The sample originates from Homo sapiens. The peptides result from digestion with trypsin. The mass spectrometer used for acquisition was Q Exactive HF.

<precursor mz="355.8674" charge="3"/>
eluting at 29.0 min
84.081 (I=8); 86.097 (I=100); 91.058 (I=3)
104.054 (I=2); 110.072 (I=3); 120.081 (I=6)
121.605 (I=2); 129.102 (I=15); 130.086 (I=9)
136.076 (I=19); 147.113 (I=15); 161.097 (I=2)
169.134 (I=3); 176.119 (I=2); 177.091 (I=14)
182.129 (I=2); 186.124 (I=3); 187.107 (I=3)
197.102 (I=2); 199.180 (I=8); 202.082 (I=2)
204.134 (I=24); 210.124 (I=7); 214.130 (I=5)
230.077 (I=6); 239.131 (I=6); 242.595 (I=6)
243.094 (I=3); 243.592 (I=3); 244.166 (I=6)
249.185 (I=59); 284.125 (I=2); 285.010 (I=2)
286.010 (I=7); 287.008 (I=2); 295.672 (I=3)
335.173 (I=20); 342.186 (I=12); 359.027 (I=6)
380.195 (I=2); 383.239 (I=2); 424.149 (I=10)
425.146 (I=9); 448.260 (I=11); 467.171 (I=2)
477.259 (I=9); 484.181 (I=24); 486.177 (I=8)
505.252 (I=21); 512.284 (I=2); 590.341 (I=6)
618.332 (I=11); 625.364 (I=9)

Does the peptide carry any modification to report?
No, none to report.

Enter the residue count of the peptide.
Peptide length = 9 residues.

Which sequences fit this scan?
{"GRQYLIMGK": 0.99}

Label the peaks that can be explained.
| m/z | ion |
|---|---|
| 147.113 | y1 |
| 204.134 | y2 |
| 335.173 | y3 |
| 448.260 | y4 |
| 214.130 | b2 |
| 342.186 | b3 |
| 505.252 | b4 |
| 618.332 | b5 |
| 129.102 | y1-H2O |
| 130.086 | y1-NH3 |
| 186.124 | y2-H2O |
| 187.107 | y2-NH3 |
| 197.102 | b2-NH3 |
| 477.259 | a4 |
| 590.341 | a5 |
| 84.081 | imm. K-NH3 |
| 86.097 | imm. L/I |
| 104.054 | imm. M |
| 136.076 | imm. Y |

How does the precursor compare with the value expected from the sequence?
With a calculated m/z of 355.8673, the error comes to +0.3 ppm.

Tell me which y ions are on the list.
y1, y2, y3 and y4.